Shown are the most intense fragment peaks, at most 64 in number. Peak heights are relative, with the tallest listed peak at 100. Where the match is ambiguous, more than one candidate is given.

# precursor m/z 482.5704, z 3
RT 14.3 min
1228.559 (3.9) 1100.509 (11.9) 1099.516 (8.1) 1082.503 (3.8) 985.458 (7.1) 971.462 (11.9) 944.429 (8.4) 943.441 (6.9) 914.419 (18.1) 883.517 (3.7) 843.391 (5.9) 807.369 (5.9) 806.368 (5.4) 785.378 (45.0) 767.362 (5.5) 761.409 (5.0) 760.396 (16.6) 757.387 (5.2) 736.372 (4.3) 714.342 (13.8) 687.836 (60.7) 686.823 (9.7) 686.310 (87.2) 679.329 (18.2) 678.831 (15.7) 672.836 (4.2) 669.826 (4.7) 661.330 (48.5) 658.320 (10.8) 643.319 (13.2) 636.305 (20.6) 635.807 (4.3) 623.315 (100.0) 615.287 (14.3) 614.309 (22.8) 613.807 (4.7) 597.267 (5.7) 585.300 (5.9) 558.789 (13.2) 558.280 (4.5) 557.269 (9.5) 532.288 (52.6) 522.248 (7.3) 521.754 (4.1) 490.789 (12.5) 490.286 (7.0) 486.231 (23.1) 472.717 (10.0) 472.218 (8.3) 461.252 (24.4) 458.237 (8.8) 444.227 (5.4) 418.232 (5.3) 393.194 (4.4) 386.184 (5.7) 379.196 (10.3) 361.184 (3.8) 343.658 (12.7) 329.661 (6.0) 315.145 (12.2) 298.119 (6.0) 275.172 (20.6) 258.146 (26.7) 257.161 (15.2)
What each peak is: [(257.161, "y2-H2O"), (258.146, "y2-NH3"), (275.172, "y2"), (315.145, "internal WQ"), (343.658, "b6++"), (386.184, "internal AWQ"), (393.194, "b7++"), (444.227, "y3-NH3"), (458.237, "a4"), (461.252, "y3"), (486.231, "b4"), (532.288, "y4"), (557.269, "b5"), (558.789, "y9++"), (614.309, "y10-H2O++"), (623.315, "y10++"), (643.319, "y5-H2O"), (658.320, "a6"), (661.330, "y5"), (678.831, "y11-H2O++"), (679.329, "y11-NH3++"), (686.310, "b6"), (687.836, "y11++"), (757.387, "a7"), (760.396, "y6"), (767.362, "b7-H2O"), (785.378, "b7"), (914.419, "b8"), (985.458, "b9")]
Ranked matches:
  AEERAEVEAWQK	99%
PTMs: none
Chemical formula: C62H96N18O22
Error: -3.7 ppm
Cleavages seen: 10 of 11
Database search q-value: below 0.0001
Protein match: Ribosomal protein S1 family protein (MXAN_3559, Q1D6H1)
Position in protein: 513-524
Taxon: Myxococcus xanthus
Residues whose order the peaks leave open: Q11-K12

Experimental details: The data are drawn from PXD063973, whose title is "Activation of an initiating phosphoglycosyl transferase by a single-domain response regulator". Organism(s): Myxococcus xanthus DK 1622. Digestion of the proteins employed trypsin. How were the spectra acquired? On Orbitrap Exploris 480, using HCD.